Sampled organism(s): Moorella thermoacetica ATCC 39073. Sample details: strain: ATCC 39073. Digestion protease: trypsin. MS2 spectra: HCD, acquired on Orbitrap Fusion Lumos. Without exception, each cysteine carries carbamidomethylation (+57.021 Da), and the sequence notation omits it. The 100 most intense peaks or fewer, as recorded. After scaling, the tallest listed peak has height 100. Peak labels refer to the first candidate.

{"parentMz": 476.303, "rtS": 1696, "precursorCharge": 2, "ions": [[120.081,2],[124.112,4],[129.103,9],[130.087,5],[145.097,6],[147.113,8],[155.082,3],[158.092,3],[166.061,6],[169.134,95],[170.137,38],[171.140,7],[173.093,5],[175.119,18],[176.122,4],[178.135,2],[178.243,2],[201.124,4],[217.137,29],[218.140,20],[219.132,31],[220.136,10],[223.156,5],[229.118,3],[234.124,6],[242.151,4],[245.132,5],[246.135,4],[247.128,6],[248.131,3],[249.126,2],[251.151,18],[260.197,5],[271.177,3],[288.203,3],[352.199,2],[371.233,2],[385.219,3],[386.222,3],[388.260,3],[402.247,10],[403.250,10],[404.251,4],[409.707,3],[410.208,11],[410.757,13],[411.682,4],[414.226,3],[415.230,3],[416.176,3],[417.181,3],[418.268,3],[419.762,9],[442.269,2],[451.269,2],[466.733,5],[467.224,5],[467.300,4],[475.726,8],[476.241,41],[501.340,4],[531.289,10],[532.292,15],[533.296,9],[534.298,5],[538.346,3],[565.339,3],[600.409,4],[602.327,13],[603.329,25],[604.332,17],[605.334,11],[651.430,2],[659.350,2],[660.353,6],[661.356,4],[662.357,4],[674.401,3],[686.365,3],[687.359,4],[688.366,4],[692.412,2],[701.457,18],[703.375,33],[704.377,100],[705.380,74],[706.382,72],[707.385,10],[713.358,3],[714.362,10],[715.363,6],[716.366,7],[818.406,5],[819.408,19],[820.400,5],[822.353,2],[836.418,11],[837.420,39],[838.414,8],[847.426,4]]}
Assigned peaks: 147.113 = y1+, 260.197 = y2+, 388.260 = y3+, 501.340 = y4+, 600.409 = y5+, 701.457 = y6+, 419.762 = y7++, 251.151 = b2+, 352.199 = b3+, 451.269 = b4+, 692.412 = b6+, 403.250 = b7++, 129.103 = y1-H2O+, 130.087 = y1-NH3+, 371.233 = y3-NH3+, 410.757 = y7-H2O++, 674.401 = b6-H2O+, 223.156 = a2+, 467.300 = precursor-H2O++
First choice: LHTVLQLK (prob. 90%)
Chemical formula: C44H78N12O11 | Matched intensity: 11% | Bonds covered: 7 of 7 | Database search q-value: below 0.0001 | From protein: Phenylacetate-coenzyme A ligase (Moth_2278, Q2RG74) | Observed mass: 950.591 Da | Stretches of unproven order: none